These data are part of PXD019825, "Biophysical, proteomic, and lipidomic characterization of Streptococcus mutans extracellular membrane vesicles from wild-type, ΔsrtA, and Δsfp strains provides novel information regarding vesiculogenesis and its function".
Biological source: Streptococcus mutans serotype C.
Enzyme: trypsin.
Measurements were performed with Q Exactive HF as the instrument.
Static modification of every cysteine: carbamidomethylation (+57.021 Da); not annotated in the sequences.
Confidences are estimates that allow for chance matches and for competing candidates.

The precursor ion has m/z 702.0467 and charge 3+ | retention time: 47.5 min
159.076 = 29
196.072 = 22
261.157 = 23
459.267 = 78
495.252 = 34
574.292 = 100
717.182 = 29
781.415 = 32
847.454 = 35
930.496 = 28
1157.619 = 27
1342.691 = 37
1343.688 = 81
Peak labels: 459.27 -> y5; 574.29 -> y6; 847.45 -> y16^2; 930.50 -> y9; 1157.62 -> y11
Possible sequences:
1) EAPIHVSNVQVLDKN[+0.9840]GVAGR | probable, 90%
PTMs: deamidation on N15 | Monoisotopic mass: 2103.1073 Da | Intensity explained: 48% | Organism: Streptococcus mutans | Measured neutral mass: 2103.118 Da | Order not fixed by the main ion series: E1-I4, H5-V9, Q10-V11, L12-K14, G16-R20